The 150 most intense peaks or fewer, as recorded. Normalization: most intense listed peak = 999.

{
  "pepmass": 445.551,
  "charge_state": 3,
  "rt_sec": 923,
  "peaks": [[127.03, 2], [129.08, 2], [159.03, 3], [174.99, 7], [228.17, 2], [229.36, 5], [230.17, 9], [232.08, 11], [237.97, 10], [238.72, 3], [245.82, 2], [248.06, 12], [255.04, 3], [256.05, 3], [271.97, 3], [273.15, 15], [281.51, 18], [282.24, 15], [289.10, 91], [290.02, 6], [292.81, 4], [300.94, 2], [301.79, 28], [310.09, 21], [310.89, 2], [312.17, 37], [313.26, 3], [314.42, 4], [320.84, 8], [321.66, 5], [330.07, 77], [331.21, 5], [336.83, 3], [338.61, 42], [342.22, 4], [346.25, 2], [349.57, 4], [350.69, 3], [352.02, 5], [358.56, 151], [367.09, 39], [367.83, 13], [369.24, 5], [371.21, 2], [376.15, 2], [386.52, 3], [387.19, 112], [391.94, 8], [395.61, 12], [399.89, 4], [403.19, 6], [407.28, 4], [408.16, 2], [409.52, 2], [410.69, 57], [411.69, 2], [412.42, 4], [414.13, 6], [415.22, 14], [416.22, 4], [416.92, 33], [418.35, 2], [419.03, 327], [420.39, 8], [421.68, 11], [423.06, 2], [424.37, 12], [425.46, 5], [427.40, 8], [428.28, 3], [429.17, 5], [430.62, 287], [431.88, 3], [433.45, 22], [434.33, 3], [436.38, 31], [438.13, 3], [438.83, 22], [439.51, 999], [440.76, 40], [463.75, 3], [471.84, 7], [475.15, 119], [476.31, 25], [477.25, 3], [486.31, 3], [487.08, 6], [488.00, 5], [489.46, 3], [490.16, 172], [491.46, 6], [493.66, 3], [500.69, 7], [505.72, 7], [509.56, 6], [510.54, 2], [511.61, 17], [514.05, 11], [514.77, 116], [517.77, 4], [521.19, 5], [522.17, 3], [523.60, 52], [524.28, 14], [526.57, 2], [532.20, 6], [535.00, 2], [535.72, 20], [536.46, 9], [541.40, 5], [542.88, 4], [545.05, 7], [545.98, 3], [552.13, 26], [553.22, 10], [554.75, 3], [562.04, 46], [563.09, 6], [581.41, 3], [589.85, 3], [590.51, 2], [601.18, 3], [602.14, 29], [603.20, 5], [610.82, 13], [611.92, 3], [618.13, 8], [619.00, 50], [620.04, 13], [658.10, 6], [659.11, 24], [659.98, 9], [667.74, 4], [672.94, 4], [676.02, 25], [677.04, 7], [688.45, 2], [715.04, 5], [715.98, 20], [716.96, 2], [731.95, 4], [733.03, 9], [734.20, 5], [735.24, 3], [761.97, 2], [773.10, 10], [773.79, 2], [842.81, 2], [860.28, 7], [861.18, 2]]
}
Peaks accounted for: 289.10 y3 or a1, 310.09 y6++, 338.61 y7++, 367.09 y8++, 387.19 b9++, 430.62 b10++, 439.51 p-H2O+++, 475.15 y4, 476.31 y4 iso1, 514.77 b11-H2O++, 523.60 b11++, 552.13 b12++, 562.04 y5, 563.09 y5 iso1, 619.00 y6, 620.04 y6 iso1, 676.02 y7, 677.04 y7 iso1
Leading candidate: (+229.16)-SGGGGGGGGSWGGR (99%)
Calculated mass: 1333.6326 Da; Share of listed intensity explained: 55%; Bond coverage: 7 of 13; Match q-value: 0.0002; Protein: Heterogeneous nuclear ribonucleoprotein A0 (Hnrnpa0, Q9CX86); Location: 273-286; Protein's organism: Mus musculus; Stretches of unproven order: S1-G6, G13-R14

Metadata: The specimen is from Mus musculus. Cleaved with trypsin. Frag. method: CID. The fragment scans are low resolution (about ±0.5 m/z).